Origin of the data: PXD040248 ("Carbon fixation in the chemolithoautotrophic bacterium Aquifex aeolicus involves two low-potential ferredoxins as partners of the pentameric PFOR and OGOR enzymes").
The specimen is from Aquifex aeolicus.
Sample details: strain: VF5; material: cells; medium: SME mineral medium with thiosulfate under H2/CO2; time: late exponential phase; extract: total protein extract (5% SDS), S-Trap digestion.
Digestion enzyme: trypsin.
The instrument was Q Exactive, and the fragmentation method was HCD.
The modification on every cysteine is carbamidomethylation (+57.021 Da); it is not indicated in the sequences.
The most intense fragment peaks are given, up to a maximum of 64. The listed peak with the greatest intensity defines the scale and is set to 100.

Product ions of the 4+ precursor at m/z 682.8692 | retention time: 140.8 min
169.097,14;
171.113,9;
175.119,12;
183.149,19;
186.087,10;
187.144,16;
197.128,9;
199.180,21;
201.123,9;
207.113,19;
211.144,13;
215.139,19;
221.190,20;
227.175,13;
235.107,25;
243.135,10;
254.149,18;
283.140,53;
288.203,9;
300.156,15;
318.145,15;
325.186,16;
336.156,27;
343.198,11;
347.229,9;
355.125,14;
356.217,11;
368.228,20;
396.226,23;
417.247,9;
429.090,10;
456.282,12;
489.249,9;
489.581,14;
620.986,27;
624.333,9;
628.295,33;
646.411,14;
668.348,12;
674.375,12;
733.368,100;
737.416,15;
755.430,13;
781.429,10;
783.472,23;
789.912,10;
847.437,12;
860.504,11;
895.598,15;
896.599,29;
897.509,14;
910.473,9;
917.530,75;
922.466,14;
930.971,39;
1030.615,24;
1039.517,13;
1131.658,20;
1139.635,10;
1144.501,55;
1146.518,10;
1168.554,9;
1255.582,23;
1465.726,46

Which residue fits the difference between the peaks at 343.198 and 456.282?
Here the gap is 113.084, a match for leucine or isoleucine (L/I) with its residue mass of 113.084.

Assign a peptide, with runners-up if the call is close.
{"GLTAILEGIPANLPLSEEEINHELR": "very strong"}

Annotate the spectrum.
{"y1": 175.119, "y2": 288.203, "y3": 417.247, "y5": 668.348, "y6": 781.429, "y7": 910.473, "y8": 1039.517, "y9": 1168.554, "y10": 1255.582, "y10++": 628.295, "y12": 1465.726, "y12++": 733.368, "y12+++": 489.249, "y13++": 789.912, "y16++": 930.971, "y16+++": 620.986, "b2": 171.113, "b4": 343.198, "b5": 456.282, "b8": 755.430, "y16-NH3++": 922.466, "b3-H2O": 254.149, "b4-H2O": 325.186, "b8-H2O": 737.416, "int. PAN": 283.140, "int. LEG": 300.156, "int. ILE": 356.217, "int. IPAN": 396.226, "y12+++ isotope": 489.581}